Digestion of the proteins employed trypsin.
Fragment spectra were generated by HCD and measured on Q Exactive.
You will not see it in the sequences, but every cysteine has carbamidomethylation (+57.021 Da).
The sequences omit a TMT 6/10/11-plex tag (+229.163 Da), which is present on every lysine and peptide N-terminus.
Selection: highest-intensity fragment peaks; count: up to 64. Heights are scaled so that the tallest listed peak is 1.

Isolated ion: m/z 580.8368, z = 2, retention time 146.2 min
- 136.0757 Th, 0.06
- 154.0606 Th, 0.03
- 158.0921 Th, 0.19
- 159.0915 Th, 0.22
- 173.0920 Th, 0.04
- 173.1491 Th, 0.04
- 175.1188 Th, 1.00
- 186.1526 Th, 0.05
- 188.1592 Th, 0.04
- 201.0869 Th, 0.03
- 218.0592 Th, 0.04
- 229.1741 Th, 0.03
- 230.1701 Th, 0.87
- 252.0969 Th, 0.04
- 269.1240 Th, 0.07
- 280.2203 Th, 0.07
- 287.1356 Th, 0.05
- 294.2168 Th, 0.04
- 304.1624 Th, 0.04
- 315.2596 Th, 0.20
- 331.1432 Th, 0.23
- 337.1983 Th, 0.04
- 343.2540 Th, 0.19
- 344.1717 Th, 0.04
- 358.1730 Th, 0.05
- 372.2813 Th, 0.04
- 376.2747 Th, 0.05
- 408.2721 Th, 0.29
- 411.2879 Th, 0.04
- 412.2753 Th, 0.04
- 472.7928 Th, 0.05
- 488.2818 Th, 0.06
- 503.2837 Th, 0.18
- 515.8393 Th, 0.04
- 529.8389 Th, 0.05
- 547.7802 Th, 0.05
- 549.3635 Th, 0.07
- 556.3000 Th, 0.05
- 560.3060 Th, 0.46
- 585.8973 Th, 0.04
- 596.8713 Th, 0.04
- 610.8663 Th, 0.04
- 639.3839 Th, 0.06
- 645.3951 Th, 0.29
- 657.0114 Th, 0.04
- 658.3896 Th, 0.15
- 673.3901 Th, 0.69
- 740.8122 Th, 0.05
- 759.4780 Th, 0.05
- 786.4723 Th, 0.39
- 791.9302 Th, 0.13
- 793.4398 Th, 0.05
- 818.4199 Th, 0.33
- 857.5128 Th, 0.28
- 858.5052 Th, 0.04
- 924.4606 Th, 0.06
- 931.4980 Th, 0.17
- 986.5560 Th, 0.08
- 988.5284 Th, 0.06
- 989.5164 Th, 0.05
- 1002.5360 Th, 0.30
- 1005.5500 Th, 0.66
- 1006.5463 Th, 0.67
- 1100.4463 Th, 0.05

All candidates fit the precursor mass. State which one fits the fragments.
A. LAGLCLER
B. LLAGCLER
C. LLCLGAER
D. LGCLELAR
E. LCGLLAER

Choice E, LCGLLAER. Matched b and y ions per candidate: 6 for A, 6 for B, 7 for C, 7 for D and 12 for E.

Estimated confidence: 0.99
Annotation: y1-NH3 158.0921 | int(AE-CO) 173.0920 | y1 175.1188 | int(AE) 201.0869 | int(CG) 218.0592 | tag ion 230.1701 | y2-NH3 287.1356 | y2 304.1624 | a1 315.2596 | int(CGL) 331.1432 | b1 343.2540 | y3-NH3 358.1730 | y4 488.2818 | b2 503.2837 | b3 560.3060 | a4 645.3951 | y6 658.3896 | b4 673.3901 | b5 786.4723 | y7 818.4199 | b6 857.5128 | b7 986.5560